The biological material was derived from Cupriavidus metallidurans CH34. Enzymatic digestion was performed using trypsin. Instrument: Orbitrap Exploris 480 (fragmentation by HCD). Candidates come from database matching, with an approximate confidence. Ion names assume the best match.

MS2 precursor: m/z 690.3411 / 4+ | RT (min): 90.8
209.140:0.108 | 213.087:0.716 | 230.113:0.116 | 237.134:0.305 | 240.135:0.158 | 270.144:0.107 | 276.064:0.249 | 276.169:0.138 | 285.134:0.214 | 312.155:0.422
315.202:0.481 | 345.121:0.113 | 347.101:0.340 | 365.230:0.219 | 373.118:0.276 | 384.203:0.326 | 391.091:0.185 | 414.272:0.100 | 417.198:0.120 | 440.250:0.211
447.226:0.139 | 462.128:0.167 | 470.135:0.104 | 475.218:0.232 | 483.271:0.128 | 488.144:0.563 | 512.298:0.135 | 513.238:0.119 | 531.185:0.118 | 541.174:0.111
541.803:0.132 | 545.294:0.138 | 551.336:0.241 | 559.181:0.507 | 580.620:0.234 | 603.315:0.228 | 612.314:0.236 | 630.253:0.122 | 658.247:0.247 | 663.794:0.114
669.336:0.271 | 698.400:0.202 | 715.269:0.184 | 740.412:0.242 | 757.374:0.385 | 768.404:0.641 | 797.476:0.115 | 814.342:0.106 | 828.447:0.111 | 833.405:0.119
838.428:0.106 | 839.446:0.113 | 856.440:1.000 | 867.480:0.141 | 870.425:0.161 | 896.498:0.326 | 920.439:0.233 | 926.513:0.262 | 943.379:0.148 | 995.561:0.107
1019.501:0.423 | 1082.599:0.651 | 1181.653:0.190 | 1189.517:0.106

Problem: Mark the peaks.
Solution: 270.144: b3-H2O | 276.169: y5(2+) | 312.155: internal PDV | 315.202: y3 | 347.101: internal C[Carbamidomethyl]DA | 365.230: internal HVK | 373.118: internal PDC[Carbamidomethyl] | 384.203: internal VFH | 391.091: internal DC[Carbamidomethyl]D | 414.272: y4 | 417.198: b4 | 440.250: internal KPDV | 462.128: internal DC[Carbamidomethyl]DA | 475.218: internal PDVY | 483.271: internal VFHV | 488.144: internal PDC[Carbamidomethyl]D | 512.298: internal FHVK | 541.803: y10(2+) | 545.294: b5 | 551.336: y5 | 559.181: internal PDC[Carbamidomethyl]DA | 580.620: y16(3+) | 658.247: internal PDC[Carbamidomethyl]DAV | 698.400: y6 | 757.374: b7 | 828.447: a8 | 838.428: b8-H2O | 856.440: b8 | 870.425: y16(2+) | 926.513: y8 | 1019.501: b9 | 1082.599: y10

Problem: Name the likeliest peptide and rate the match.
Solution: VSTEKPDVYPDC[Carbamidomethyl]DAVGVEVFHVKPA
Confidence: 99%
Alternatives: none